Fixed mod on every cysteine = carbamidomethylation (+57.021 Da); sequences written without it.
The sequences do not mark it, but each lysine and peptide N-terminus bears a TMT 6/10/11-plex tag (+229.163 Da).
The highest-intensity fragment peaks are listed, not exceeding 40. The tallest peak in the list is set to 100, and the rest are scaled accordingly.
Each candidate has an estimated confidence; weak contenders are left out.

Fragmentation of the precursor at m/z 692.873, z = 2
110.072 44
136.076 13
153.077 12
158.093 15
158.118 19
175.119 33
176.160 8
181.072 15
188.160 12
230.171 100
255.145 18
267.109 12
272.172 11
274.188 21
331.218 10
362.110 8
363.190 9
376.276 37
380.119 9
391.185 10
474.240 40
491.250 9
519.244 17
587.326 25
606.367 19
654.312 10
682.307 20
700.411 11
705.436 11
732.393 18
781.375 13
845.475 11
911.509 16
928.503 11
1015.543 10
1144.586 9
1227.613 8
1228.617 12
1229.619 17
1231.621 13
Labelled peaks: 230.171 [tag ion] | 474.240 [b2] | 175.119 [y1] | 587.326 [b3] | 255.145 [y2-NH3] | 911.509 [y8] | 158.093 [y1-NH3] | 700.411 [b4] | 272.172 [y2] | 928.503 [b6] | 331.218 [a1]
Putative peptide: EDLLNNGQPR
Match confidence: 99%
Explained intensity: 40%
Cleavages seen: 6 of 9
Precursor neutral mass: 1383.731 Da

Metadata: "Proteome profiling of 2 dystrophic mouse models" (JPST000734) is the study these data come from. In terms of species, the sample is from Mus musculus. Sample conditions: strain: C57BL/6 background; material: tibialis anterior muscle; health: mixed: healthy and Duchenne muscular dystrophy models; multiplexed genotypes: wild type, mdx, mdx52 (3 mice each); fraction: IEF fraction 29. Digestion of the proteins employed trypsin. How were the spectra acquired? On Q Exactive, using HCD.